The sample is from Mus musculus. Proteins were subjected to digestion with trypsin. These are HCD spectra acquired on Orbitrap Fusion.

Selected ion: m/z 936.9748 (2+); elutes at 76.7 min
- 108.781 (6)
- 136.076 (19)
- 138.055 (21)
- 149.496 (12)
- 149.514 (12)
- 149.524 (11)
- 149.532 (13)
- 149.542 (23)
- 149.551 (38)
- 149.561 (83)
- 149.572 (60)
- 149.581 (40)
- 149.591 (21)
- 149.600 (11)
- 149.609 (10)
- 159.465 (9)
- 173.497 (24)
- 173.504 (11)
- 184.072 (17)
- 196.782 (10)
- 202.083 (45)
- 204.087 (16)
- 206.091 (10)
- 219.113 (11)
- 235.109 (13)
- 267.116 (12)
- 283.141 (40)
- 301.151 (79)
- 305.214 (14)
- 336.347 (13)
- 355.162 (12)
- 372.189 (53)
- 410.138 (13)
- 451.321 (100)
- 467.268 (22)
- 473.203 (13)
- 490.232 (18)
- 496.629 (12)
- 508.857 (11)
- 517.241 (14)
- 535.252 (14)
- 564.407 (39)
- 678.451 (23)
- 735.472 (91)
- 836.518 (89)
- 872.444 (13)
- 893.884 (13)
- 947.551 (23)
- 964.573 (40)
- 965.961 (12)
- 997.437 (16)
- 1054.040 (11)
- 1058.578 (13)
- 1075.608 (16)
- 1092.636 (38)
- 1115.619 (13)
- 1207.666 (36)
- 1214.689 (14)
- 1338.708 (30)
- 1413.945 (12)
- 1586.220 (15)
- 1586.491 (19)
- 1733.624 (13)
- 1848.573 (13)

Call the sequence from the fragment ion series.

Precursor m/z 936.9748, charge 2+, neutral mass 1871.935 Da.

y series, reading in from the C-terminus, initial value water plus a proton (19.018):
y1 451.321: +432.303 = K(+304.21)
y2 564.407: +113.086 = L/I
y3 678.451: +114.044 = N
y4 735.472: +57.021 = G
y5 836.518: +101.046 = T
y6 964.573: +128.055 = Q
y7 1092.636: +128.063 = Q
y8 1207.666: +115.030 = D
y9 1338.708: +131.042 = M
From the last y ion to the intact peptide (MH+): 534.23 = a gap that this step does not resolve

b series (read from the N-terminus; start 1.007, a proton):
b2 202.083: +201.076 = a gap that could be N + S
b3 301.151: +99.068 = V
b4 372.189: +71.038 = A
b5 535.252: +163.063 = Y

Partial sequence: [201.076]VAYMDQQTGNLK(+304.21). Each L may be isoleucine.

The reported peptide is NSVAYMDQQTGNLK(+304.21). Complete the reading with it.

NS accounts for the 201.076 gap (calc. 201.075).
Whole peptide: calculated 1871.937 Da, measured 1871.935.

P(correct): 99%
Annotation:
immonium Y: 136.076
b2-H2O: 184.072
b2: 202.083
int(AY): 235.109
b3-H2O: 283.141
b3: 301.151
tag ion: 305.214
b4-NH3: 355.162
b4: 372.189
int(YMD): 410.138
y1: 451.321
int(DQQT): 473.203
b5-H2O: 517.241
b5: 535.252
y2: 564.407
y3: 678.451
y4: 735.472
y5: 836.518
y6-NH3: 947.551
y6: 964.573
y7-NH3: 1075.608
y7: 1092.636
y8: 1207.666
y9: 1338.708